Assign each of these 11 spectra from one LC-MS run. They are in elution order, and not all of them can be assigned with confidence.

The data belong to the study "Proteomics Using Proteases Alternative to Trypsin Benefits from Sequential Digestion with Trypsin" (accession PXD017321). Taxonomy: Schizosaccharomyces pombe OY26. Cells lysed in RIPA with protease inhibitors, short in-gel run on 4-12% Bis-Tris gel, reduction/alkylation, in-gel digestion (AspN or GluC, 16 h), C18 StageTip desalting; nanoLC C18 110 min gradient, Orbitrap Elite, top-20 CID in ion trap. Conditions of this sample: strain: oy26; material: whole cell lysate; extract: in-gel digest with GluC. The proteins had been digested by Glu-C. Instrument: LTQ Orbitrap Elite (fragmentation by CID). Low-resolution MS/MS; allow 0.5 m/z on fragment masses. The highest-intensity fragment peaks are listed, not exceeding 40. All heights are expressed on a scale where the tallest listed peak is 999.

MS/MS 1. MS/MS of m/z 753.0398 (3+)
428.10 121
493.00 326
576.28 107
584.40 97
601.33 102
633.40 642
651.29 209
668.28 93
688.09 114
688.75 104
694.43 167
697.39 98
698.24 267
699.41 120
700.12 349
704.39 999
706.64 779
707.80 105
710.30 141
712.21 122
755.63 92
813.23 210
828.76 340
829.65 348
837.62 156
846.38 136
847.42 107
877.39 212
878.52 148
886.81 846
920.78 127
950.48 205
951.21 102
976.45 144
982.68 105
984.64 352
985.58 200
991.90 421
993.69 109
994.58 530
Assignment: AAQSKDSSAPGSGEPRPKTEKE (very likely, 90%)
Mods: none
Backbone bonds with an ion: 7 of 21
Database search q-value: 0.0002
Taxon: Schizosaccharomyces pombe
Observed mass: 2256.098 Da
Order not fixed by the main ion series: A1-S4, S7-A9, P10-E14, P15-E20
Fragment assignments: 984.64 y8, 493.00 y8^2, 706.64 y13^2, 828.76 y16^2 +SSA, 886.81 y17^2 +D, 950.48 y18^2 +K, 601.33 b6, 846.38 b9 +SSA, 991.90 b20^2, 704.39 b21^3 +K, 985.58 y8 iso1

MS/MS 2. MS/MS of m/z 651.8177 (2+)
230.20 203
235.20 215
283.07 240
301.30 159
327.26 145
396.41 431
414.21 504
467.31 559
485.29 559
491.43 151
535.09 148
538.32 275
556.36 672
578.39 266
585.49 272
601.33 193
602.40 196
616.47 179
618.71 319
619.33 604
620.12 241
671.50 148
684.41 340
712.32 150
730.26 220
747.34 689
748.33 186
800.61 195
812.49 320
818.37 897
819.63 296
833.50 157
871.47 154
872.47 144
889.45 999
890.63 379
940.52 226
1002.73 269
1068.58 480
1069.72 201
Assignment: SAAALAAQQQQSE (near certain, 99%)
Mods: none
Backbone bonds with an ion: 9 of 12
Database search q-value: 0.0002
Taxon: Schizosaccharomyces pombe
Observed mass: 1301.621 Da
Order not fixed by the main ion series: S1-A3, S12-E13
Fragment assignments: 235.20 y2 +SE, 491.43 y4 +QQ, 619.33 y5 +Q, 747.34 y6 +Q, 818.37 y7 +A, 889.45 y8 +A, 230.20 b3 +SAA, 301.30 b4 +A, 414.21 b5 +L, 485.29 b6 +A, 556.36 b7 +A, 684.41 b8 +Q, 812.49 b9 +Q, 940.52 b10 +Q, 1068.58 b11 +Q, 601.33 y5-18, 730.26 y6-17, 871.47 y8-18, 467.31 b6-18, 538.32 b7-18, 748.33 y6 iso1, 890.63 y8 iso1, 1069.72 b11 iso1

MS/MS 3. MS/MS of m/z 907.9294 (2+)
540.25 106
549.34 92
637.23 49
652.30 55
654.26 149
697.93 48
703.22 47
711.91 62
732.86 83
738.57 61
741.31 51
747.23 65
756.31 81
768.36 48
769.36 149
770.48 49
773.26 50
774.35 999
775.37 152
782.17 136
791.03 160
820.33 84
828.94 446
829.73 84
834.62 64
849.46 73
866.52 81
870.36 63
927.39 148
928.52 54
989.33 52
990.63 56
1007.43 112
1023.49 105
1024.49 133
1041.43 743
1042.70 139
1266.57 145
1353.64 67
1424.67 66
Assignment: ASPSDKNNLNPQSAGVSE (near certain, 99%)
Mods: none
Backbone bonds with an ion: 8 of 17
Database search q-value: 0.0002
Taxon: Schizosaccharomyces pombe
Observed mass: 1813.844 Da
Order not fixed by the main ion series: A1-S2, P3-L9, P11-Q12, S17-E18
Fragment assignments: 549.34 y6, 774.35 y8 +PQ, 828.94 y16^2, 927.39 b9, 1041.43 b10 +N, 1266.57 b12 +PQ, 1353.64 b13 +S, 1424.67 b14 +A, 741.31 b15^2 +G, 791.03 b16^2 +V, 756.31 y8-18, 870.36 y9-18, 1023.49 b10-18, 1024.49 b10-17, 775.37 y8 iso1, 928.52 b9 iso1

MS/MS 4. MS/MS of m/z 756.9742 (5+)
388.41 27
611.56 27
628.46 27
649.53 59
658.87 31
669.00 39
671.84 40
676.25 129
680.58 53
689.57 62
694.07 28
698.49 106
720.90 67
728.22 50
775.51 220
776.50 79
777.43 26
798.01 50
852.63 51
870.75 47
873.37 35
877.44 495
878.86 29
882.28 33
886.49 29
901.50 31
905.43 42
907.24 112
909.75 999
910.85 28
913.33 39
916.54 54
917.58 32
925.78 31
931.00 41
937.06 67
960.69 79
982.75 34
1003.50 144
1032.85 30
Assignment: HFAPQRNDEQLGNSPASITSKPATTSAAQPSSKVEE (toss-up, 60%); alternatively something unlisted (toss-up, 40%)
Observed mass: 3779.835 Da
Fragment assignments: 775.51 y7, 909.75 y18^2, 907.24 b26-17^3 or b26-18^3, 776.50 y7 iso1

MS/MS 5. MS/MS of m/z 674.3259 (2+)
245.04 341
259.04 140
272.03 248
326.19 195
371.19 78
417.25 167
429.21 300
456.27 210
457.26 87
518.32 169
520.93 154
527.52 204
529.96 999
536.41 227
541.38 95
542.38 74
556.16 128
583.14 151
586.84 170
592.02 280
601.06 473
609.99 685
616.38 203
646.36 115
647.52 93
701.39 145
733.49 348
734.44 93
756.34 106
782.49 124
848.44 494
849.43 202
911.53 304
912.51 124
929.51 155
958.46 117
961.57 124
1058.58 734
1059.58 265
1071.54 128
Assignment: [Acetyl]-SC[Carbamidomethyl]PIDSKKLEE (near certain, 99%)
Mods: acetylation on the N-terminus and carbamidomethylation on C2
Backbone bonds with an ion: 9 of 10
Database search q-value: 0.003
Taxon: Schizosaccharomyces pombe
Observed mass: 1346.637 Da
Order not fixed by the main ion series: none
Fragment assignments: 518.32 y4, 646.36 y5 +K, 733.49 y6 +S, 848.44 y7 +D, 961.57 y8 +I, 1058.58 y9 +P, 529.96 y9^2, 609.99 y10^2 +C[Carbamidomethyl], 958.46 b8, 1071.54 b9 +L, 536.41 b9^2, 259.04 y2-18, 272.03 b2-18, 601.06 b10^2 or y10-18^2, 734.44 y6 iso1, 849.43 y7 iso1, 1059.58 y9 iso1

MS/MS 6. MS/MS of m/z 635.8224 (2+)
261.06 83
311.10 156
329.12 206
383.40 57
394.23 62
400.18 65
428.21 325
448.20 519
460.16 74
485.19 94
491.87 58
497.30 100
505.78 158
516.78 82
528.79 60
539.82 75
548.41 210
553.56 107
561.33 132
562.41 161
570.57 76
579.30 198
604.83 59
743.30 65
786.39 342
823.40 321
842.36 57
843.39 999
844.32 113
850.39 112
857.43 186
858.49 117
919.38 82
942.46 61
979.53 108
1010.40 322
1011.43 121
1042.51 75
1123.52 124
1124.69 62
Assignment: [Acetyl]-ATNVGPQIRSGE (near certain, 99%)
Mods: acetylation on the N-terminus
Backbone bonds with an ion: 9 of 11
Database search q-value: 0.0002
Taxon: Schizosaccharomyces pombe
Observed mass: 1269.630 Da
Order not fixed by the main ion series: P6-Q7, S10-G11
Fragment assignments: 448.20 y4, 561.33 y5 +I, 786.39 y7 +PQ, 843.39 y8 +G, 942.46 y9 +V, 528.79 y10^2 +N, 579.30 y11^2 +T, 329.12 b3 +[Acetyl]-ATN, 428.21 b4 +V, 485.19 b5 +G, 823.40 b8 +PQI, 979.53 b9 +R, 1123.52 b11 +SG, 562.41 b11^2, 311.10 b3-18, 400.18 a4, 844.32 y8 iso1, 1124.69 b11 iso1

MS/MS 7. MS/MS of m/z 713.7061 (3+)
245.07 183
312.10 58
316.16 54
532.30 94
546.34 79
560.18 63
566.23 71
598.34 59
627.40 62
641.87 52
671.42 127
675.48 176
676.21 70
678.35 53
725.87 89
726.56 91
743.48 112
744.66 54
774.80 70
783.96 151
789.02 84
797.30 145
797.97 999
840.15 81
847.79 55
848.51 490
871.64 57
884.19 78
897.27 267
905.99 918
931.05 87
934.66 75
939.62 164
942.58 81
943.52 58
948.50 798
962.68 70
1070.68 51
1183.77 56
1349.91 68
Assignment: [Acetyl]-SSIDTPANKLQAKTLFHPE (near certain, 99%)
Mods: acetylation on the N-terminus
Backbone bonds with an ion: 8 of 18
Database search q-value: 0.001
Taxon: Schizosaccharomyces pombe
Observed mass: 2138.096 Da
Order not fixed by the main ion series: S1-S2, I3-T5, P6-K9, T14-H17, P18-E19
Fragment assignments: 245.07 y2 +PE, 743.48 y6, 871.64 y7 +K, 942.58 y8 +A, 1070.68 y9 +Q, 1183.77 y10 +L, 532.30 y14^3, 641.87 y17^3 +IDT, 546.34 b5, 948.50 b17^2, 312.10 b3-18, 797.30 b15-18^2 or y14^2, 744.66 y6 iso1, 943.52 y8 iso1

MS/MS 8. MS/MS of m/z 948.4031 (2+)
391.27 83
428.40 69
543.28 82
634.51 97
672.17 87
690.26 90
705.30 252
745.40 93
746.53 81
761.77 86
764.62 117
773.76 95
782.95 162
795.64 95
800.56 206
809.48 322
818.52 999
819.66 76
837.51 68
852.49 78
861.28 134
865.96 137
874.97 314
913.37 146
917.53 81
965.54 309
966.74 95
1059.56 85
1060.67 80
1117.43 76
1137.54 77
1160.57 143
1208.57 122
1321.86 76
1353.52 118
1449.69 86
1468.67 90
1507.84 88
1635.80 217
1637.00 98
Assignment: ADQLDDC[Carbamidomethyl]IKTC[Carbamidomethyl]EDAIE (near certain, 99%)
Mods: carbamidomethylation on C7 and carbamidomethylation on C11
Backbone bonds with an ion: 8 of 15
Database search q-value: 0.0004
Taxon: Schizosaccharomyces pombe
Observed mass: 1894.792 Da
Order not fixed by the main ion series: A1-L4, D6-I8, C11-E12, D13-A14
Fragment assignments: 837.51 y7, 965.54 y8 +K, 1353.52 y11 +DC[Carbamidomethyl]I, 1468.67 y12 +D, 428.40 b4, 543.28 b5 +D, 1059.56 b9, 1160.57 b10 +T, 1449.69 b12 +C[Carbamidomethyl]E, 1635.80 b14 +DA, 874.97 b15^2 +I, 809.48 b14-18^2, 818.52 b7 or b14^2, 913.37 b8-18 or y15^2, 966.74 y8 iso1, 1637.00 b14 iso1

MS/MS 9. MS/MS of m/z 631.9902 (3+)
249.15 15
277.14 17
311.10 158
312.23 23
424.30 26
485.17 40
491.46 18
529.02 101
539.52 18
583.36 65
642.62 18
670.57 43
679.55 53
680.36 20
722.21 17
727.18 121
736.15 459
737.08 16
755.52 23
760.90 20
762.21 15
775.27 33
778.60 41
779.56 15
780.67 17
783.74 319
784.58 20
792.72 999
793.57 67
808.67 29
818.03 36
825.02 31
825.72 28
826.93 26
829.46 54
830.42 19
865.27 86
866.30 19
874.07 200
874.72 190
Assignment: NGAEDRSVKDLATILYE (very likely, 90%)
Mods: none
Backbone bonds with an ion: 5 of 16
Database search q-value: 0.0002
Taxon: Schizosaccharomyces pombe
Observed mass: 1892.949 Da
Order not fixed by the main ion series: N1-V8, K9-T13
Fragment assignments: 311.10 y2 +YE, 424.30 y3 +L, 829.46 b8, 679.55 b13^2, 736.15 b14^2 +I, 792.72 b15^2 +L, 529.02 b15^3, 874.07 b16^2 +Y, 670.57 b13-18^2, 727.18 b14-18^2, 783.74 b15-18^2, 865.27 b16-18^2, 830.42 b8 iso1

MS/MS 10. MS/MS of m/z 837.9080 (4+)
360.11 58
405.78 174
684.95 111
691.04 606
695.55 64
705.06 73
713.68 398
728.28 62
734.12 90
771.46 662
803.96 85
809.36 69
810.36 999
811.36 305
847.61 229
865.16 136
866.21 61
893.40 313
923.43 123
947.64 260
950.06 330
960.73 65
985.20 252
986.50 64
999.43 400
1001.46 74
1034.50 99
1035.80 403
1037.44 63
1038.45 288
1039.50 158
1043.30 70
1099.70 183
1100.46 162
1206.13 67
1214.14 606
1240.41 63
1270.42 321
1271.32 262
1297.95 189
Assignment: KGFYTKDGEGTAGLPFDIVSNLDIPNENAHE (very likely, 90%)
Mods: none
Backbone bonds with an ion: 8 of 30
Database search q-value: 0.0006
Taxon: Schizosaccharomyces pombe
Observed mass: 3347.603 Da
Order not fixed by the main ion series: K1-L14, P15-D17, I18-V19, S20-N21, P25-E27, N28-E31
Fragment assignments: 810.36 y7, 405.78 y7^2, 923.43 y8 +I, 1038.45 y9 +D, 713.68 b14^2, 893.40 b17^2 +PFD, 999.43 b19^2 +IV, 1099.70 b21^2 +SN, 771.46 b22^3 +L, 1270.42 b24^2 +DI, 960.73 b27^3 +PNE, 811.36 y7 iso1, 1039.50 y9 iso1

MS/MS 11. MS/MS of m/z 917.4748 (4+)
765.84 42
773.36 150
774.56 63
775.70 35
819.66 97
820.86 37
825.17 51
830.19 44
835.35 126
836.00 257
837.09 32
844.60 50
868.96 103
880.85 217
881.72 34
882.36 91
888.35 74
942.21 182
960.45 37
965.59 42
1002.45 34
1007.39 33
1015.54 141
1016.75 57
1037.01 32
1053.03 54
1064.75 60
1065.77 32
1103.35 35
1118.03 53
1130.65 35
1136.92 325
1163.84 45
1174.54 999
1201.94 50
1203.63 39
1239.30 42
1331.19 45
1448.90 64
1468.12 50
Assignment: LALFDIRGAPGVAADIGHINTTSNVVGYAPDDKGLE (very likely, 90%)
Mods: none
Backbone bonds with an ion: 9 of 35
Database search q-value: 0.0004
Taxon: Schizosaccharomyces pombe
Observed mass: 3665.870 Da
Order not fixed by the main ion series: L1-D15, I16-G17, I19-N24, P30-E36
Fragment assignments: 773.36 y7, 844.60 y8 +A, 1064.75 y10 +GY, 1163.84 y11 +V, 1015.54 y19^2, 1468.12 b15, 819.66 b17^2 +IG, 888.35 b18^2 +H, 1203.63 b24^2, 868.96 b26^3 +VV, 1331.19 b27^2 +G, 942.21 b28^3 +Y, 1065.77 y10 iso1